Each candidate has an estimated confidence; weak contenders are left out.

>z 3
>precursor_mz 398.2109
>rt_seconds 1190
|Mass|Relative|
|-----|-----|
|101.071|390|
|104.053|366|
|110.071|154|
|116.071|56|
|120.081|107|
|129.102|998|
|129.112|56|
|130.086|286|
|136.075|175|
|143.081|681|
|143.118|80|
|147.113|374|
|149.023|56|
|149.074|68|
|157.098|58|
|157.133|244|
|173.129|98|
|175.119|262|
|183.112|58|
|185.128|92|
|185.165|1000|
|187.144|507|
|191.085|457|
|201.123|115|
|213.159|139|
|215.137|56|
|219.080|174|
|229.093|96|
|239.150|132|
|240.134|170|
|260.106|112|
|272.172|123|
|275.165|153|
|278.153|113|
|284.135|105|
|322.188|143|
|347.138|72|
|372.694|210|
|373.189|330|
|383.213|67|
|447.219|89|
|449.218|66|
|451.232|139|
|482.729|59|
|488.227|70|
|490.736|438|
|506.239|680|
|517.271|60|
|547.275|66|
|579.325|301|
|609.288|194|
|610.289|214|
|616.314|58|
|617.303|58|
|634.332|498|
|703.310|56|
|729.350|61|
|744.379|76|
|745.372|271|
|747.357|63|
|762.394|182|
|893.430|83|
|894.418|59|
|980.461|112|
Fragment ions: {"147.113": "y1+", "278.153": "y2+", "449.218": "y4+", "506.239": "y5+", "634.332": "y6+", "762.394": "y7+", "893.430": "y8+", "447.219": "y8++", "980.461": "y9+", "490.736": "y9++", "547.275": "y10++", "213.159": "b2+", "129.102": "y1-H2O+", "130.086": "y1-NH3+", "617.303": "y6-NH3+", "745.372": "y7-NH3+", "373.189": "y7-NH3++", "185.165": "a2+", "229.093": "int. GGN", "347.138": "int. SMQ", "101.071": "immonium Q", "104.053": "immonium M"}
Possible identities:
1. VISMQKGGNMK (prob. 99%)
Mods: none; Mass error: +0.4 ppm; Share of listed intensity explained: 52%; Cleavages seen: 9 of 10; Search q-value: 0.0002; Protein match: Creatine kinase B-type (CKB, P12277); Position in protein: 237-247; Observed mass: 1191.611 Da; Order taken from the database: G8-N9

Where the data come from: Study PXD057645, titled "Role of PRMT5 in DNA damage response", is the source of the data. The sample is from Homo sapiens. Digest: trypsin. The mass spectrometer used was Orbitrap Exploris 240, with HCD as the fragmentation method.